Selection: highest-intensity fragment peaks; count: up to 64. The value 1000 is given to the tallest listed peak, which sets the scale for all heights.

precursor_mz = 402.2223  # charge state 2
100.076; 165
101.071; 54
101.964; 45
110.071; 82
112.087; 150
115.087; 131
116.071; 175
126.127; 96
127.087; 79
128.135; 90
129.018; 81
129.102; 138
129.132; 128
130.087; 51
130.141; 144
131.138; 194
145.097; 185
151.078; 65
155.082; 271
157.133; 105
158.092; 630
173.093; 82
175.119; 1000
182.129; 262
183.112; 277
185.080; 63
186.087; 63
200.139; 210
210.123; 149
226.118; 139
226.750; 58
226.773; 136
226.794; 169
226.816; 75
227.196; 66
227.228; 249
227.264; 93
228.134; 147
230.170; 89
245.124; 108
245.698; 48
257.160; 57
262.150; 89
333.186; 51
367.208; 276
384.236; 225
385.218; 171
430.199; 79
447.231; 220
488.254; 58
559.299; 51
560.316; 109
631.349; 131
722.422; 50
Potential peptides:
#1 ATAINASR: 0.99
Modified residues: none | Molecular formula: C32H58N12O12 | Precursor error: +0.4 ppm | Bonds covered: 6 of 7 | Observed mass: 802.430 Da | Order not fixed by the main ion series: A1-T2
Assignments:
112.087	imm(R-NH3)
145.097	a2
155.082	b2-H2O
158.092	y1-NH3
173.093	b2
175.119	y1
226.118	b3-H2O
245.124	y2-NH3
262.150	y2
333.186	y3
430.199	y4-NH3
447.231	y4
560.316	y5
631.349	y6

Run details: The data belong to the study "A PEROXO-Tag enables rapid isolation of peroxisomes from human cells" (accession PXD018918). The sample was sourced from Homo sapiens. Conditions of this sample: strain: HEK293T; material: peroxisome immunoprecipitate; extract: anti-HA immunoprecipitation (PEROXO-IP); pool: Control-PEROXO and HA-PEROXO cells combined, high pH fractionated. Cleavage enzyme: trypsin. The instrument used was Q Exactive HF-X.